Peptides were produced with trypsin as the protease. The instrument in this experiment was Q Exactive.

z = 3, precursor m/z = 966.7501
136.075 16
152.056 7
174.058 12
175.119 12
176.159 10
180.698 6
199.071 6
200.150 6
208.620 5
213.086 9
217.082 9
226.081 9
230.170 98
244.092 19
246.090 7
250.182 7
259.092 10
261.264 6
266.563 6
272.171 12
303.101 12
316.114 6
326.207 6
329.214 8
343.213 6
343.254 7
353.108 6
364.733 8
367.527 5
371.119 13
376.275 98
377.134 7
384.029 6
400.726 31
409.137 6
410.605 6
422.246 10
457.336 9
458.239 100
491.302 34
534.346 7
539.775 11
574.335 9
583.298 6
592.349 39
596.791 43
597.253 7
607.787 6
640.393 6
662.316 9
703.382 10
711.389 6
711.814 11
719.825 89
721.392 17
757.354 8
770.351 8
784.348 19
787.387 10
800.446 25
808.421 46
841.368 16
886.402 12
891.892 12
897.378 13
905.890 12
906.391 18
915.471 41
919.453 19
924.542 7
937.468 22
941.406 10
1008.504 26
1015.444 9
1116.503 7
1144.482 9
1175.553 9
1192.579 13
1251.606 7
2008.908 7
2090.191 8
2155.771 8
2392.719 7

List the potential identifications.
[TMT6plex]-LRGEDDYNMDENEAES[Phospho]ETDK[TMT6plex] - 99%

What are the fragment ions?
immonium Y 136.075
int. TD-18 199.071
int. TD 217.082
int. EN-18 226.081
intact tag 230.170
int. EN 244.092
int. NM 246.090
b(2)^2 250.182
b(4)^2 343.213
b(1) 343.254
y(1) 376.275
b(5)^2 400.726
b(6)^2 458.239
y(2) 491.302
b(7)^2 539.775
y(3)-18 574.335
y(3) 592.349
b(8)^2 596.791
b(9)^2 662.316
y(4)-18 703.382
b(10)^2 719.825
y(4) 721.392
b(11)^2 784.348
b(5) 800.446
b(12)^2 841.368
b(13)-17^2 897.378
b(13)^2 905.890
b(13)^2 iso1 906.391
b(6) 915.471
y(6)-98 919.453
b(14)^2 941.406
b(8)-17 1175.553
b(8) 1192.579

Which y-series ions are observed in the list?
y1, y2, y3 and y4.

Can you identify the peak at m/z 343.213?
You are looking at b(4)^2 at m/z 343.213, which corresponds to the first 4 residues (LRGE), charge 2+.